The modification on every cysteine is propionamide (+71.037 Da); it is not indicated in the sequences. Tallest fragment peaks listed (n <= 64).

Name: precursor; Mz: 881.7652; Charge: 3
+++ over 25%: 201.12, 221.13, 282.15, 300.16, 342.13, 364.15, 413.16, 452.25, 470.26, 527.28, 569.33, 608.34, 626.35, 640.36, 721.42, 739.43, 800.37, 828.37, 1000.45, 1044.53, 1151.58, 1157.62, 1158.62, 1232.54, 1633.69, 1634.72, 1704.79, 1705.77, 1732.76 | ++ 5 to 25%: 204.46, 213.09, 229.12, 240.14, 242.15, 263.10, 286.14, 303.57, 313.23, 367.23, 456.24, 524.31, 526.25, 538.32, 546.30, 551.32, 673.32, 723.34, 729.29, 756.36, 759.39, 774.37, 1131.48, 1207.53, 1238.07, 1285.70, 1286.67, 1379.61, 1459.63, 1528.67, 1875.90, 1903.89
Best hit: EVALGVGIPEDAIFTMPDRGECVPG - high, 90%
Formula: C115H183N29O38S2
Mass error: +0.7 ppm
Intensity explained: 43%
Bond coverage: 11 of 24
Measured neutral mass: 2642.274 Da
Cleavage: one end was not made by the enzyme
What each peak is: 201.12 a2, 229.12 b2, 242.15 int. ALG, 282.15 b3-H2O, 300.16 b3, 342.13 int. PED, 367.23 int. VGIP, 413.16 int. PEDA, 452.25 b5-H2O, 470.26 b5, 526.25 int. PEDAI, 551.32 b6-H2O, 569.33 b6, 608.34 b7-H2O, 626.35 b7, 721.42 b8-H2O, 739.43 b8, 1000.45 y9, 1131.48 y10, 1151.58 b12, 1232.54 y11, 1379.61 y12

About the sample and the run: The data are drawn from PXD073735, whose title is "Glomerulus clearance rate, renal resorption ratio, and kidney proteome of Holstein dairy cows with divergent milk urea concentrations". Sample species: Bos taurus. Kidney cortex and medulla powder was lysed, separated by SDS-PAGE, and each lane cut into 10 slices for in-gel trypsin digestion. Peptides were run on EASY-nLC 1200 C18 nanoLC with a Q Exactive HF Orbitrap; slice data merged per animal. Recorded for this sample: strain: German Holstein; material: kidney cortex and medulla; medium: total mixed ration, 15% crude protein. Protease for the digest: trypsin. Note that the instrument was Q Exactive HF.